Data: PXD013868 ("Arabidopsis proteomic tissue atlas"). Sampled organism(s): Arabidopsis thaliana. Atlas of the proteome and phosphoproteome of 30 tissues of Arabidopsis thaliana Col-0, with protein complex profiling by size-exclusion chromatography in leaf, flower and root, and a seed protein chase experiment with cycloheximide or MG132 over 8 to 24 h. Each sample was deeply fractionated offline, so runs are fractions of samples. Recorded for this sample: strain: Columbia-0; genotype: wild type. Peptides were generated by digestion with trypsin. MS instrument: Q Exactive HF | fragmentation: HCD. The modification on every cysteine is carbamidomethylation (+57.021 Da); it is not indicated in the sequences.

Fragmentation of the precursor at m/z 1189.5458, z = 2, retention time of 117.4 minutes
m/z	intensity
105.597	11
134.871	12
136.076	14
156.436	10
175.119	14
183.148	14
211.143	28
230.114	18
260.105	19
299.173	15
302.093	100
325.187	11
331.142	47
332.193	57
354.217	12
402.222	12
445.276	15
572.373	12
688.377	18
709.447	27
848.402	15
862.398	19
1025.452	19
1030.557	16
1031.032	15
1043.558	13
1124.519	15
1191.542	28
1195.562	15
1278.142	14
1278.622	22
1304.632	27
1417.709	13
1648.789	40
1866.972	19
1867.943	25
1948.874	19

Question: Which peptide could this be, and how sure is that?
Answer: MGAAVGQDCALLDEVCGWINAK
Reliability: confident, 99%

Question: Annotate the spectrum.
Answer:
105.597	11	n/a
134.871	12	n/a
136.076	14	n/a
156.436	10	n/a
175.119	14	n/a
183.148	14	n/a
211.143	28	n/a
230.114	18	n/a
260.105	19	b3
299.173	15	n/a
302.093	100	n/a
325.187	11	n/a
331.142	47	b4
332.193	57	y3
354.217	12	n/a
402.222	12	n/a
445.276	15	y4
572.373	12	n/a
688.377	18	y6
709.447	27	n/a
848.402	15	y7
862.398	19	n/a
1025.452	19	n/a
1030.557	16	n/a
1031.032	15	n/a
1043.558	13	n/a
1124.519	15	n/a
1191.542	28	y10
1195.562	15	n/a
1278.142	14	n/a
1278.622	22	n/a
1304.632	27	y11
1417.709	13	y12
1648.789	40	y14
1866.972	19	n/a
1867.943	25	n/a
1948.874	19	y17